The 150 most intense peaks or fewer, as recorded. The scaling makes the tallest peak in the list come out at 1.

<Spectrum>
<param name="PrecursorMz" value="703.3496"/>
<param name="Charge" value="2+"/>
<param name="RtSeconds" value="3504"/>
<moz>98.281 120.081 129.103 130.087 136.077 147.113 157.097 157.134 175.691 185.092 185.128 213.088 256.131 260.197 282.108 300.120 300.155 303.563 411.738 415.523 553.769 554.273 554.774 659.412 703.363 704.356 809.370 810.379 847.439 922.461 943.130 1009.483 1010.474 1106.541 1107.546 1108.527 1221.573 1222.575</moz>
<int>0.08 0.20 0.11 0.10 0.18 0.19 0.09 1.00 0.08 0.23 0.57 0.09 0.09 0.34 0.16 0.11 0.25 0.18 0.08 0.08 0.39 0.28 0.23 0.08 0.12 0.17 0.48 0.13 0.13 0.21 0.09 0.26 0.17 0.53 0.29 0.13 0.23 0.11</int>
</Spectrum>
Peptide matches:
- AIDPSISW[Dioxidation]EDIK, good
Mods: dioxidation on W8
Theoretical neutral mass: 1404.6773 Da
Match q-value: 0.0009
Labelled peaks: 129.103 is y1-H2O, 130.087 is y1-NH3, 147.113 is y1, 157.097 is internal-PS-CO, 157.134 is a2, 185.092 is internal-PS, 185.128 is b2, 213.088 is internal-DP, 260.197 is y2, 282.108 is internal-DPS-H2O, 300.120 is internal-DPS, 300.155 is b3, 553.769 is y9²⁺, 554.273 is y9²⁺ iso1, 554.774 is y9²⁺ iso2, 809.370 is y6, 810.379 is y6 iso1, 922.461 is y7, 1009.483 is y8, 1106.541 is y9, 1107.546 is y9 iso1, 1221.573 is y10, 1222.575 is y10 iso1

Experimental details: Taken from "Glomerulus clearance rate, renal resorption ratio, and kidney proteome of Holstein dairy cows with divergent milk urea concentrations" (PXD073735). Sample: Bos taurus. Recorded for this sample: strain: German Holstein; material: kidney cortex and medulla; medium: total mixed ration, 15% crude protein. Protein cleavage by trypsin. For these measurements the instrument was Q Exactive HF.